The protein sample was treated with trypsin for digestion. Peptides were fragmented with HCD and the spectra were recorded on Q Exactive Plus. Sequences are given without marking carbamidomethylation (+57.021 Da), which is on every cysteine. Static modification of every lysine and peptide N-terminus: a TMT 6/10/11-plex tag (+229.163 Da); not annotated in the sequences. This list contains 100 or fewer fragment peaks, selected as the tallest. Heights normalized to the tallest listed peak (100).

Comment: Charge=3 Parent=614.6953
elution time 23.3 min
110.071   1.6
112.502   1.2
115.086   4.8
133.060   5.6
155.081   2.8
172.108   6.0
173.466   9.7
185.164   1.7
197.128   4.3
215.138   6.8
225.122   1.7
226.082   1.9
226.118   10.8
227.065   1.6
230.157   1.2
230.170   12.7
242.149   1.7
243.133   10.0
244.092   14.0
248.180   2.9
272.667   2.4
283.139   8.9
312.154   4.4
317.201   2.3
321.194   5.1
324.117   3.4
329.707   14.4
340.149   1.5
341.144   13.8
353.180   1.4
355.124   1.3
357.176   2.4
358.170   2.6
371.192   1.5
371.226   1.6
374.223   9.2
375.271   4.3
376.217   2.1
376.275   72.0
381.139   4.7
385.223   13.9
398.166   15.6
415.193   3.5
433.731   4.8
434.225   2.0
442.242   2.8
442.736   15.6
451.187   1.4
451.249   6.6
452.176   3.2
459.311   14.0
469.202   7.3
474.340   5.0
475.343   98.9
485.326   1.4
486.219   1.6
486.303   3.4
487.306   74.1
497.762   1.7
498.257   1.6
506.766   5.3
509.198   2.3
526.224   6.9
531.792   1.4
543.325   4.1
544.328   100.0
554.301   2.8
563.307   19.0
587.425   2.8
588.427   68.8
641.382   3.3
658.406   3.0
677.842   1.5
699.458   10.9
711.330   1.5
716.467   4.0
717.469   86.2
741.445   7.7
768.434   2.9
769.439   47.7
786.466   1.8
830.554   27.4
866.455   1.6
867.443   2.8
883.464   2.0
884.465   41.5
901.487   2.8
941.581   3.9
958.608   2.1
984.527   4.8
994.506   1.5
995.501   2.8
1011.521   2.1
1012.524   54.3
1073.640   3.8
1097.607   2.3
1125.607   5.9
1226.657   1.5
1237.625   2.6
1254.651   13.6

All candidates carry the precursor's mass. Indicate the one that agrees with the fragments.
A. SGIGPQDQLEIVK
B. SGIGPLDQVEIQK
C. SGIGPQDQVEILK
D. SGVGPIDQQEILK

The answer is A, SGIGPQDQLEIVK.

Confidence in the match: 99%
Fragment assignments: 155.081 = internal GP, 215.138 = internal LE-CO, 225.122 = internal LE-H2O, 226.118 = internal PQ, 230.170 = whole tag, 242.149 = internal QL, 243.133 = internal LE, 244.092 = internal QD, 283.139 = internal GPQ, 317.201 = b1+, 341.144 = internal PQD, 353.180 = internal QLE-H2O, 357.176 = internal DQL, 371.192 = internal QLE, 374.223 = b2+, 376.275 = y1+, 398.166 = internal GPQD, 459.311 = a3+, 469.202 = internal PQDQ, 475.343 = y2+, 486.219 = internal DQLE, 487.306 = b3+, 544.328 = b4+, 588.427 = y3+, 641.382 = b5+, 699.458 = y4-H2O+, 711.330 = internal PQDQLE, 717.469 = y4+, 741.445 = a6+, 769.439 = b6+, 830.554 = y5+, 866.455 = b7-H2O+, 867.443 = b7-NH3+, 884.465 = b7+, 941.581 = y6-NH3+, 958.608 = y6+, 984.527 = a8+, 994.506 = b8-H2O+, 995.501 = b8-NH3+, 1012.524 = b8+, 1073.640 = y7+, 1097.607 = a9+, 1125.607 = b9+, 1226.657 = a10+, 1237.625 = b10-NH3+, 1254.651 = b10+